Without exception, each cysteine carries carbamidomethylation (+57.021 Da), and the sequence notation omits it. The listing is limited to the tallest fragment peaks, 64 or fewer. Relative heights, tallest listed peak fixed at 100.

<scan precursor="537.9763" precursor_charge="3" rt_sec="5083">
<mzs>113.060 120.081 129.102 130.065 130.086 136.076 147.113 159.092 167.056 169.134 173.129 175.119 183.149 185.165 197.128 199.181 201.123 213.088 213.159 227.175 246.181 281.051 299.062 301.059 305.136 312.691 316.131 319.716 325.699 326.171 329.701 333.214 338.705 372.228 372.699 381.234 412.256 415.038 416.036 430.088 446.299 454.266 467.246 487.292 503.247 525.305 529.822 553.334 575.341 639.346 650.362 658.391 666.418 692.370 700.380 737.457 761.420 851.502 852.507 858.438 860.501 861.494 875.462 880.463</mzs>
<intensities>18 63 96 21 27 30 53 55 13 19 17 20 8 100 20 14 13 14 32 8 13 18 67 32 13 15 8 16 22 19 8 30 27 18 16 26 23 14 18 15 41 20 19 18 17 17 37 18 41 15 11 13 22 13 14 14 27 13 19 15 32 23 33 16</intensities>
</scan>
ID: VIKPDIANWELSVK
ID confidence: secure
Other contenders: none found
Formula: C75H122N18O21; Calculated monoisotopic mass: 1610.9032 Da; Mass error: +2.4 ppm; Matched intensity: 45%; Bond coverage: 10 of 13; Source protein: Propionyl-CoA carboxylase alpha chain, mitochondrial (PCCA, P05165); Residues: 551-564; Organism: Homo sapiens; Precursor neutral mass: 1610.907 Da; Order taken from the database: V1-I2, K3-D5
Fragment annotation:
147.113,y1
246.181,y2
333.214,y3
446.299,y4
575.341,y5
761.420,y6
875.462,y7
700.380,y12++
213.159,b2
553.334,b5
666.418,b6
737.457,b7
851.502,b8
129.102,y1-H2O
130.086,y1-NH3
372.699,y6-NH3++
858.438,y7-NH3
185.165,a2
326.171,internal PDI
454.266,internal IKPD
159.092,W immonium

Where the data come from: Sample origin: Homo sapiens. Experimental condition: strain: SNU175. Which fragmentation method? HCD.